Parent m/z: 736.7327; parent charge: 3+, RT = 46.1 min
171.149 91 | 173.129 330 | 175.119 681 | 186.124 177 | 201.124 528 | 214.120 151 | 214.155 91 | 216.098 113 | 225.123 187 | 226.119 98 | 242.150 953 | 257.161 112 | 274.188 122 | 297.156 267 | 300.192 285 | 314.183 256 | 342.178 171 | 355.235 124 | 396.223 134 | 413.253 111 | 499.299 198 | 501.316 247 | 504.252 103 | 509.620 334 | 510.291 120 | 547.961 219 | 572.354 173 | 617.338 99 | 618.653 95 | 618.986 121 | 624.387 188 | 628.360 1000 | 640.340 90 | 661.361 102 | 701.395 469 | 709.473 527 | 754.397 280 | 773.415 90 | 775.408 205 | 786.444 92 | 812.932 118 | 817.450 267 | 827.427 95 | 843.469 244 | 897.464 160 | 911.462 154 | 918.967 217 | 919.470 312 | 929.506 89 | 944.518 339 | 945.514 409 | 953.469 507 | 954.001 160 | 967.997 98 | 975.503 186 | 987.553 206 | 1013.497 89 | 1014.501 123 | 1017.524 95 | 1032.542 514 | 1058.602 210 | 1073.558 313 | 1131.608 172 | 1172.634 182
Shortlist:
#1 LQLPDDRDGLRLDEGQIVR | 99%
Mods: none; Elemental formula: C93H158N30O32; Bonds covered: 9 of 18; Precursor neutral mass: 2207.176 Da; Residues the ladder does not order: L1-Q2, P4-D8, G9-R11, L12-D13, G15-Q16
Fragment matches:
| m/z | ion |
|---|---|
| 175.12 | y1 |
| 274.19 | y2 |
| 572.35 | y5 |
| 701.40 | y6 |
| 929.51 | y8 |
| 628.36 | y11++ |
| 618.65 | y16+++ |
| 242.15 | b2 |
| 355.24 | b3 |
| 953.47 | b8 |
| 640.34 | b11++ |
| 754.40 | b13++ |
| 911.46 | b16++ |
| 968.00 | b17++ |
| 257.16 | y2-NH3 |
| 812.93 | y14-NH3++ |
| 918.97 | y16-NH3++ |
| 975.50 | y17-NH3++ |
| 225.12 | b2-NH3 |
| 214.16 | a2 |
| 618.99 | y16+++ M+1 |
| 919.47 | y16-NH3++ M+1 |
Likely co-fragmented peptide: SLVVETGGLDAGVVR [z=2] - b2 201.12, b3 300.19, y5 501.32, y8 786.44, y9 843.47, y10 944.52, y11 1073.56, y12 1172.63

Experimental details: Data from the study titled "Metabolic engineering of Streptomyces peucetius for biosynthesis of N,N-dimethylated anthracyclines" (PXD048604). Derived from Streptomyces peucetius subsp. caesius. Enzyme used for proteolysis: trypsin. Note that the data were acquired on Q Exactive HF with HCD fragmentation.